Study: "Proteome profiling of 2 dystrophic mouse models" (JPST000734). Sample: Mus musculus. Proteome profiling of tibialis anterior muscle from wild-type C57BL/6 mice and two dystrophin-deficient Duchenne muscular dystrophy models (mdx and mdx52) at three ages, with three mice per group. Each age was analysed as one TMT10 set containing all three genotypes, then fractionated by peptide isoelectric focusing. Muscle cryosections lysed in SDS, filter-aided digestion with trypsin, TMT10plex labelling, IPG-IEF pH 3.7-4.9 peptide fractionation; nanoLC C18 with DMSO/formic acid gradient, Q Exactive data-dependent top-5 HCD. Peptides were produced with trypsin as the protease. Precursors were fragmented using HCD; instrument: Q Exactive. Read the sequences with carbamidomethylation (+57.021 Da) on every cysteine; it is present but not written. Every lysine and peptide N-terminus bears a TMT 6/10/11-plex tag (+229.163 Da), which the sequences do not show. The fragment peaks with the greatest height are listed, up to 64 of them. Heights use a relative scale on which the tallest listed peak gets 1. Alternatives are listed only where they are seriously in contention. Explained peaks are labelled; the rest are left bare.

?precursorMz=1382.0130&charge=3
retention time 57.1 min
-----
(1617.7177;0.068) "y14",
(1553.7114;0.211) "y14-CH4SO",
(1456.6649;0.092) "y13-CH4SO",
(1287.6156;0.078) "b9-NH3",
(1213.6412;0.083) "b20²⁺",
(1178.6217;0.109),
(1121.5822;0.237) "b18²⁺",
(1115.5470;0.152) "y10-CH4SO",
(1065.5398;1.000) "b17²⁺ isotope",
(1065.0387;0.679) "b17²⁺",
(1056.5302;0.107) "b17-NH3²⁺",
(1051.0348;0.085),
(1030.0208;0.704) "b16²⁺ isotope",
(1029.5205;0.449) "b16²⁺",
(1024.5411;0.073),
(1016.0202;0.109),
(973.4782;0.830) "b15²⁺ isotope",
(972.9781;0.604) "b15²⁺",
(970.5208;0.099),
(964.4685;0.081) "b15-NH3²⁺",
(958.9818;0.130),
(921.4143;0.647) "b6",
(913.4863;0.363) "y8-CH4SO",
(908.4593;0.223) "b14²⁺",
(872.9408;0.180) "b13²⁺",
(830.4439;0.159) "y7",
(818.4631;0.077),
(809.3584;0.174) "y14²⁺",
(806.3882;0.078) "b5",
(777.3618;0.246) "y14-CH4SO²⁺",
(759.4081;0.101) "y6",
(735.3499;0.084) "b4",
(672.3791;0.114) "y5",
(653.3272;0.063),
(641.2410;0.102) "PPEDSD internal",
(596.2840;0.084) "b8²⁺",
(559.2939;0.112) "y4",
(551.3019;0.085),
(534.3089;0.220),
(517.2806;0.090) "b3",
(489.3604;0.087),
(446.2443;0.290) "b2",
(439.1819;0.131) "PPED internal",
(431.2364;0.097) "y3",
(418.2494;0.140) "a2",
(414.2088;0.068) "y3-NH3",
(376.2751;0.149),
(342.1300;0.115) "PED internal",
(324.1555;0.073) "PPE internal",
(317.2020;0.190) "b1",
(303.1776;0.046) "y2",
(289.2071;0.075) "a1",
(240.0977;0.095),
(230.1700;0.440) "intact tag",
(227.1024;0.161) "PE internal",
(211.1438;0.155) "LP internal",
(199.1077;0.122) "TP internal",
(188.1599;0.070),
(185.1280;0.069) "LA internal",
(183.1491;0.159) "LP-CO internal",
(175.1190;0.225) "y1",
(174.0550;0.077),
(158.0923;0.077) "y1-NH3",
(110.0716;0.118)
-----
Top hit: SEAW(+31.99)ADNRLPLTEAELALIATPPEDSDM(+15.99)ASLQQQR
Probability correct: 0.75
Alternatives: SEAW(+31.99)ADNRLPLTEAELALIATPP(+15.99)EDSDMASLQQQR 0.05; SEAW(+31.99)ADNRLPLTEAELALIATP(+15.99)PEDSDMASLQQQR 0.05
Same sequence; the site is what is uncertain.
Organism: Mus musculus